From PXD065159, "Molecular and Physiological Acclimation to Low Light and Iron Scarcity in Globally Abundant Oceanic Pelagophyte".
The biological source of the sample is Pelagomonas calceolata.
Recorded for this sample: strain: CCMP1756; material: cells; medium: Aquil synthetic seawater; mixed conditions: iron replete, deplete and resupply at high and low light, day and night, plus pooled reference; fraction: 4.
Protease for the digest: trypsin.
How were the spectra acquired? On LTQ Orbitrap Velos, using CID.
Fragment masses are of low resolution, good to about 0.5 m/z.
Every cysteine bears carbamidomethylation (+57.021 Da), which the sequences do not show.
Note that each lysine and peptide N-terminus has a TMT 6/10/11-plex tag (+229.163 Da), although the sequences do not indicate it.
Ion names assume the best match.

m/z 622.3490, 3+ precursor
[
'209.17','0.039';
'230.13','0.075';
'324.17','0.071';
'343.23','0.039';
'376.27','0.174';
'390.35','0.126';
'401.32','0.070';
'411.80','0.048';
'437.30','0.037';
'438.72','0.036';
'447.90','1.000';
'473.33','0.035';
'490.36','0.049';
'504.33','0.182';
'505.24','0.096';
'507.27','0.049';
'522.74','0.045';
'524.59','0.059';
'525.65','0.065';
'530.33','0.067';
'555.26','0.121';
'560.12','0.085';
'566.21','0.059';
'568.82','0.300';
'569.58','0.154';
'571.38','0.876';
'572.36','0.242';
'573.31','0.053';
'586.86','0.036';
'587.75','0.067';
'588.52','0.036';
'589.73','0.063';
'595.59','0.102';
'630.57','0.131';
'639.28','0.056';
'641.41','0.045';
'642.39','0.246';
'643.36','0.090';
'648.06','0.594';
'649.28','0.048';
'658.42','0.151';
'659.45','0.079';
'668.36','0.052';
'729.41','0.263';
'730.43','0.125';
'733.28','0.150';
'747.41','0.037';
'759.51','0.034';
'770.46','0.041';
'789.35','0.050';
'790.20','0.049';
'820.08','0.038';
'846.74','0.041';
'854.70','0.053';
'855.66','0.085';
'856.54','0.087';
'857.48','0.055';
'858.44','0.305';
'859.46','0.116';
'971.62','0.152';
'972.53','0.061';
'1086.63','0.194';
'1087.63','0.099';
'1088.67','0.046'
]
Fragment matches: 343.23 = b1; 390.35 = b5++; 401.32 = y3; 447.90 = b6++; 504.33 = b7++; 530.33 = y4; 568.82 = b8++; 571.38 = b3; 572.36 = b3 isotope; 595.59 = b9-H2O++; 641.41 = y5-NH3; 642.39 = b4; 643.36 = b4 isotope; 648.06 = y11++; 658.42 = y5; 668.36 = b10++; 729.41 = y6; 730.43 = y6 isotope; 733.28 = b11++; 789.35 = b12++; 858.44 = y7; 859.46 = y7 isotope; 971.62 = y8; 972.53 = y8 isotope; 1086.63 = y9; 1087.63 = y9 isotope
Candidate: IIDAHDLEAQEIIR
Probability: 0.99
PTMs: only the fixed ones
Precursor neutral mass: 1864.025 Da
Order not fixed by the main ion series: I2-D3, I13-R14